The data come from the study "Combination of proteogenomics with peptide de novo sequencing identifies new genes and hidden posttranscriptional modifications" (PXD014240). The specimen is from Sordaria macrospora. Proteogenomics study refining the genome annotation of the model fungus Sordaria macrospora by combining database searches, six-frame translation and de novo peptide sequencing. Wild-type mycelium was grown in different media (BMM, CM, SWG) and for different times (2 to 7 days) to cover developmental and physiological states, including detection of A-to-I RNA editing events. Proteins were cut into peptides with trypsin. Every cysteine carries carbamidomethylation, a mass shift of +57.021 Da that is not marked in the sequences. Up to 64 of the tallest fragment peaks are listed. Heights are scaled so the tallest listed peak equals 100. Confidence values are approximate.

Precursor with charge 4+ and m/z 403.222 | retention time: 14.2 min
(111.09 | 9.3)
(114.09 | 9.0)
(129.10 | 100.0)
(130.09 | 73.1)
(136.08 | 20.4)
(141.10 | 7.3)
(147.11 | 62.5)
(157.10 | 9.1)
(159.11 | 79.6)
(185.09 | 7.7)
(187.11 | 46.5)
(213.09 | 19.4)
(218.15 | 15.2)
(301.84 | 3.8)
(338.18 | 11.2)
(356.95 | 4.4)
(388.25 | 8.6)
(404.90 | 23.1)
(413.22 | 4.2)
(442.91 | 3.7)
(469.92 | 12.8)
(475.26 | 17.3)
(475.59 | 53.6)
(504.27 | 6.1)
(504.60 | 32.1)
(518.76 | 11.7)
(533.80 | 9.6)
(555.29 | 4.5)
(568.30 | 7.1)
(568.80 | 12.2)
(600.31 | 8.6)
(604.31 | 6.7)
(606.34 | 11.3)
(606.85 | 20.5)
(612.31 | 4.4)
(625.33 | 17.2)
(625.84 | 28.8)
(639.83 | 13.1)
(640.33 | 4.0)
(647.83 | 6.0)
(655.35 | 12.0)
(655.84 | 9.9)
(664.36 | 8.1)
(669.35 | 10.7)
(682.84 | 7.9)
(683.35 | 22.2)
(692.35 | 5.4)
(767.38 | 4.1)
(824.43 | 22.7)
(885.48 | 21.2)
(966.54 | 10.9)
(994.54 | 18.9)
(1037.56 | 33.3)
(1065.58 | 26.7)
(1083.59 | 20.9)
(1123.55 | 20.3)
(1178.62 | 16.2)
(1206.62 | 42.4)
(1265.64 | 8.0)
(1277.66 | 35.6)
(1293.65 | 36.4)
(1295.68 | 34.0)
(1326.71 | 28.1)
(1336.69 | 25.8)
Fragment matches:
| m/z | ion |
|---|---|
| 147.11 | y1 +K |
| 218.15 | y2 +A |
| 388.25 | y4 +VA |
| 885.48 | y8 |
| 606.34 | y11^2 +GRI |
| 1326.71 | y12 +D |
| 442.91 | y12^3 |
| 475.26 | y13^3 +P |
| 504.27 | y14^3 +S |
| 187.11 | b2 +VS |
| 612.31 | b6 |
| 129.10 | y1-H2O |
| 130.09 | y1-NH3 |
| 655.35 | y12-NH3^2 |
| 159.11 | a2 |
Proposed sequence: VSPDGRIPERDVAAK
P(correct): 99%
Alternatives: n/a
Modified residues: none; Share of listed intensity explained: 38%; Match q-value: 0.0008; Protein match: 6-phosphofructo-2-kinase domain-containing protein (SMACR_02421, A0A8S8ZI60); Residues: 143-157; Observed mass: 1608.859 Da; Order not fixed by the main ion series: G5-R6, P8-D11, V12-A13